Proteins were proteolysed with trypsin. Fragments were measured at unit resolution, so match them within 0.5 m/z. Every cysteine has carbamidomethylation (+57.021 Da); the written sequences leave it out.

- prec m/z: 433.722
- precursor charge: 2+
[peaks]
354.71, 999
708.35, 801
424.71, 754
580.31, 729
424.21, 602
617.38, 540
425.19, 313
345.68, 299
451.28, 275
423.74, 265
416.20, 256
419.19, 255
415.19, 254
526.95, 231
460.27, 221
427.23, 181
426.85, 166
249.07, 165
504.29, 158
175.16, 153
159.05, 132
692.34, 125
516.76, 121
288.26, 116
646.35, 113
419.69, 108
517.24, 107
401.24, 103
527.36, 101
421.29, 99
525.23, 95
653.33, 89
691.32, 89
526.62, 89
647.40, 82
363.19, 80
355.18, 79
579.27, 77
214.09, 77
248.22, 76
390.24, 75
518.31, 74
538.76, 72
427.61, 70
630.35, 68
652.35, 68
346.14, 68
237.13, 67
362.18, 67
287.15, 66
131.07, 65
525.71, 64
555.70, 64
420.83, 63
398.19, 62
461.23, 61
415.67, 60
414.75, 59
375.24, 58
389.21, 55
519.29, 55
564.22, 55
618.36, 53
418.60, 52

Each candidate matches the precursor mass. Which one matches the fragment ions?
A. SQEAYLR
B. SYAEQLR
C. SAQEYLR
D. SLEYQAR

C, namely SAQEYLR.

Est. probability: 99%
Peak identities:
y1 +R: 175.16
y2 +L: 288.26
y3 +Y: 451.28
y4 +E: 580.31
y5 +Q: 708.35
y5++: 354.71
y6++ +A: 390.24
b2 +SA: 159.05
b3 +Q: 287.15
b4 +E: 416.20
b5 +Y: 579.27
b6 +L: 692.34
y5-NH3: 691.32
b4-H2O: 398.19
a2: 131.07
p-H2O++: 424.71